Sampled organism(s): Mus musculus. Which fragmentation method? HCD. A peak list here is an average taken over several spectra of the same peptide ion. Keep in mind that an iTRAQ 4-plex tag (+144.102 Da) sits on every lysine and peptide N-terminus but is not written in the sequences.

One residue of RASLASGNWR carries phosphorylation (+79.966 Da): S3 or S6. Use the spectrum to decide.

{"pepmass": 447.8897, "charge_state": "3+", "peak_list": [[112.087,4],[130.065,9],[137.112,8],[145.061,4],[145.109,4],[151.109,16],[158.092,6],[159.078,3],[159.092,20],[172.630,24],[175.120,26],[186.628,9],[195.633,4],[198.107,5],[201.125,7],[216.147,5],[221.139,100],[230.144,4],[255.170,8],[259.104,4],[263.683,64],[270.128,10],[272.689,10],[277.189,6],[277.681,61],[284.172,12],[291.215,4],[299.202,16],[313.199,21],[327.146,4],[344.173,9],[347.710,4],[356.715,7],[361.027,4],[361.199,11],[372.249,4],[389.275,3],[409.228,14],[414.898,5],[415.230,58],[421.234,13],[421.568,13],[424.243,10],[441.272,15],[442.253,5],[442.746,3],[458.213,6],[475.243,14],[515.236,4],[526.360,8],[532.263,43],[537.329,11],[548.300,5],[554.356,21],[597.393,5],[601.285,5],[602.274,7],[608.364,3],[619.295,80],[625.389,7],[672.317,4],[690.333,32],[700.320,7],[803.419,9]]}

The ions b3++ at 270.128, y5 at 619.295 and y6 at 690.333 fit S3 and not S6. The peptide is RAS(+79.97)LASGNWR; the site is S3.

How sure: 99%
Marked peaks: y1 = 175.120; y2 = 361.199; y3 = 475.243; y4 = 532.263; y5 = 619.295; y6 = 690.333; y7 = 803.419; b1++ = 151.109; b2 = 372.249; b2++ = 186.628; b3++ = 270.128; y1-NH3 = 158.092; y2-NH3 = 344.173; y3-NH3 = 458.213; y4-NH3 = 515.236; y5-H2O = 601.285; y5-NH3 = 602.274; y6-H2O = 672.317; b3-H3PO4 = 441.272; b3-H3PO4++ = 221.139; b4-H3PO4 = 554.356; b4-H3PO4++ = 277.681; b5-H3PO4 = 625.389; b5-H3PO4++ = 313.199; b6-H3PO4++ = 356.715; b8-H3PO4++ = 442.253; precursor-H3PO4+++ = 415.230; int(SG) = 145.061; int(AS) = 159.078; int(SGN) = 259.104; imm R-NH3 = 112.087; imm W = 159.092; intact tag = 145.109